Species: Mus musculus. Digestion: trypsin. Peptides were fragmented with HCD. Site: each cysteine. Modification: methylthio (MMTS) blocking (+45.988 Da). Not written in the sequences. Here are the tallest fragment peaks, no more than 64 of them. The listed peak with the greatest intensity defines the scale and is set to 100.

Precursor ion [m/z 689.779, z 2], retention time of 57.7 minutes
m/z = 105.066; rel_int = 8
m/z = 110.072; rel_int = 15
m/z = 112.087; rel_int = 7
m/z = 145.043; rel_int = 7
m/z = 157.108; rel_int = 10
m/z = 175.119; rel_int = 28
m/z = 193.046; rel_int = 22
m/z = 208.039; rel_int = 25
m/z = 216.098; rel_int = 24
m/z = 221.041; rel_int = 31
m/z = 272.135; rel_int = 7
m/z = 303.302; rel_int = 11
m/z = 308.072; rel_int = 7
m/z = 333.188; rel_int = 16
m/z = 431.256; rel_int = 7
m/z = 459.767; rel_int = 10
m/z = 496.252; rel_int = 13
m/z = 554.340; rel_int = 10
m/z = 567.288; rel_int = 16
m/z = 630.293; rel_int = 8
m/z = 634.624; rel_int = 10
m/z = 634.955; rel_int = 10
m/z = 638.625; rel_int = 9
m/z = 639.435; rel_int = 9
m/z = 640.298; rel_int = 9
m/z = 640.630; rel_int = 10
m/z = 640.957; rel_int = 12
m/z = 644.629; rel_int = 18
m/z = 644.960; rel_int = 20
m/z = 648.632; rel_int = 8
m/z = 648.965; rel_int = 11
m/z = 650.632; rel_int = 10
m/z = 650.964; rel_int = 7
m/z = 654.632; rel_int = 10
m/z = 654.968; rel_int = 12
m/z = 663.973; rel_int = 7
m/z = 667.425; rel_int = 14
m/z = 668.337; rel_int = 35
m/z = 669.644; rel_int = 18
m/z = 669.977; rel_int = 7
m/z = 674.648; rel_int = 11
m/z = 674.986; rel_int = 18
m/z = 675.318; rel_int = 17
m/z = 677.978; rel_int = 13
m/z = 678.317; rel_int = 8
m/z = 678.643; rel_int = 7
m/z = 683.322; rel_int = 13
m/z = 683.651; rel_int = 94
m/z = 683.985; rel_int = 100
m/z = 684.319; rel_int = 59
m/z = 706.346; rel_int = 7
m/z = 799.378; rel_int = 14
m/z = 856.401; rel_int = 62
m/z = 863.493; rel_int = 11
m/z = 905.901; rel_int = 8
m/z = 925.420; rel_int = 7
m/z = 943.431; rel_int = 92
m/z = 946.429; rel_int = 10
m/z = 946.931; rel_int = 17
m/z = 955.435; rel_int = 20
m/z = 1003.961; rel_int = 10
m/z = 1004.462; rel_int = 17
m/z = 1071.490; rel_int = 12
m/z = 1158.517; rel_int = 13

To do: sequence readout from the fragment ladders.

Neutral mass 1377.543 Da (precursor m/z 689.779, 2+).

y fragments, read from the C-terminus, starting with one water and one proton (19.018):
y1 175.119: +156.101 = R
y3 333.188: +158.069 = a mass that would fit A + S, or G + T
y4 496.252: +163.064 = Y
y5 567.288: +71.036 = A
y6 668.337: +101.049 = T
y7 799.378: +131.041 = M
y8 856.401: +57.023 = G
y9 943.431: +87.030 = S
y10 1071.490: +128.059 = Q
y11 1158.517: +87.027 = S
Difference between MH+ and the last y ion: 220.03 = a mass that would fit A + C(+45.99)

From the N-terminus, the b series, with one proton (1.007) as its origin:
b2 221.041: +220.034 = a mass that would fit A + C(+45.99)
b3 308.072: +87.031 = S

Together the steps give [gap 220.034]SQSGMTAY[gap 158.069]R, with each open stretch written as its mass.

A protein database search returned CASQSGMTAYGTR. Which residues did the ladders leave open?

220.034: C(mmts)A, 220.034 by calculation
158.069: GT, 158.069 by calculation
The whole peptide comes to 1377.548 Da, against 1377.543 measured.

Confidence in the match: 99%
Annotated peaks:
y1+ 175.119
y3+ 333.188
y4+ 496.252
y5+ 567.288
y6+ 668.337
y7+ 799.378
y8+ 856.401
y9+ 943.431
y10+ 1071.490
y11+ 1158.517
b2+ 221.041
b3+ 308.072
y1-H2O+ 157.108
y9-H2O+ 925.420
a2+ 193.046
imm(R-NH3) 112.087